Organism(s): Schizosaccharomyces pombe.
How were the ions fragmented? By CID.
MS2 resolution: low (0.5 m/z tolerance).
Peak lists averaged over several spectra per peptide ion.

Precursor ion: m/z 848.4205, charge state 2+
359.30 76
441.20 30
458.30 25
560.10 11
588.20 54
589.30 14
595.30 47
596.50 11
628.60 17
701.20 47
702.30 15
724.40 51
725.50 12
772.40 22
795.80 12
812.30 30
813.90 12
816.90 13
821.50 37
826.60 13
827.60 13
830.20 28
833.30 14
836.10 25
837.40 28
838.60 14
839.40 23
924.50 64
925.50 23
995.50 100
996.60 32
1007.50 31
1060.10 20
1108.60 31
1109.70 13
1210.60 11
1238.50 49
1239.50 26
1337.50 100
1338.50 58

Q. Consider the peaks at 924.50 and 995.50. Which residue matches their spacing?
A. gap=71.00; residue=alanine (A); residue mass=71.04

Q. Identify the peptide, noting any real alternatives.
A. {"Q[Gln->pyro-Glu]AEEFIASLEHVPSR": "secure"}

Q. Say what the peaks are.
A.
- 359.30: y(3)
- 458.30: y(4)
- 595.30: y(5)
- 724.40: y(6)
- 837.40: y(7)
- 924.50: y(8)
- 995.50: y(9)
- 1108.60: y(10)
- 628.60: y(11)^2+
- 441.20: b(4)
- 588.20: b(5)
- 701.20: b(6)
- 772.40: b(7)
- 1238.50: b(11)
- 1337.50: b(12)
- 1210.60: a(11)
- 839.40: prec-H2O^2+
- 589.30: b(5) M+1
- 702.30: b(6) M+1
- 725.50: y(6) M+1
- 838.60: y(7) M+1
- 925.50: y(8) M+1
- 996.60: y(9) M+1
- 1109.70: y(10) M+1
- 1239.50: b(11) M+1
- 1338.50: b(12) M+1

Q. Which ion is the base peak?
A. The annotation at m/z 1337.50 is b(12), which stands for the first 12 residues (QAEEFIASLEHV), charge 1+.